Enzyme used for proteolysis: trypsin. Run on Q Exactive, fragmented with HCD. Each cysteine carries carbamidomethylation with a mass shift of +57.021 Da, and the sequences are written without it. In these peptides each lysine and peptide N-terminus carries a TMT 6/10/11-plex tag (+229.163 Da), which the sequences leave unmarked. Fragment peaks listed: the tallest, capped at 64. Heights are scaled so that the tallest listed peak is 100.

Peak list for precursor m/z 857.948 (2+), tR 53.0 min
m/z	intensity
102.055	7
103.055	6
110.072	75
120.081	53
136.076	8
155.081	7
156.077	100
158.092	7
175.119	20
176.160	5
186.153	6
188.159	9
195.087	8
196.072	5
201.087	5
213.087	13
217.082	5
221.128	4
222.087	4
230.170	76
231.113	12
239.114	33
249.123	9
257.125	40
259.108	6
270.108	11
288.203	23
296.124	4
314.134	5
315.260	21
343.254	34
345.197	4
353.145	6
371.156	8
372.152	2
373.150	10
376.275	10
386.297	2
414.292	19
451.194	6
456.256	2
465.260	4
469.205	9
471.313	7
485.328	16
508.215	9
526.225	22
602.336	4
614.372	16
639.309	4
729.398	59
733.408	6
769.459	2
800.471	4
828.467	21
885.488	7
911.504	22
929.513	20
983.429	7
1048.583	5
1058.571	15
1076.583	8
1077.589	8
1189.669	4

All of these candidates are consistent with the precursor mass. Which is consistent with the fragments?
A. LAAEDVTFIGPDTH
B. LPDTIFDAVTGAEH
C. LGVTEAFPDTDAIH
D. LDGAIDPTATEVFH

A, sequence LAAEDVTFIGPDTH.

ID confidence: very strong
Peaks accounted for: 156.08 y1, 230.17 intact tag, 110.07 imm(H), 729.40 b5, 120.08 imm(F), 257.13 y2, 343.25 b1, 239.11 y2-H2O, 911.50 b7-H2O, 526.23 y5, 828.47 b6, 315.26 a1, 929.51 b7, 414.29 b2, 614.37 b4, 485.33 b3, 1058.57 b8-H2O, 213.09 int. PD, 231.11 int. TF-H2O, 270.11 int. GPD, 469.21 y4, 249.12 int. TF, 508.22 y5-H2O, 371.16 int. GPDT, 1077.59 b8 M+1, 1076.58 b8, 155.08 int. GP, 102.06 imm(E), 451.19 y4-H2O, 314.13 int. PDT, 217.08 int. DT, 201.09 int. AE, 1048.58 a8, 639.31 y6, 296.12 int. PDT-H2O, 1189.67 b9, 800.47 a6, 221.13 int. TF-CO, 386.30 a2, 372.15 y3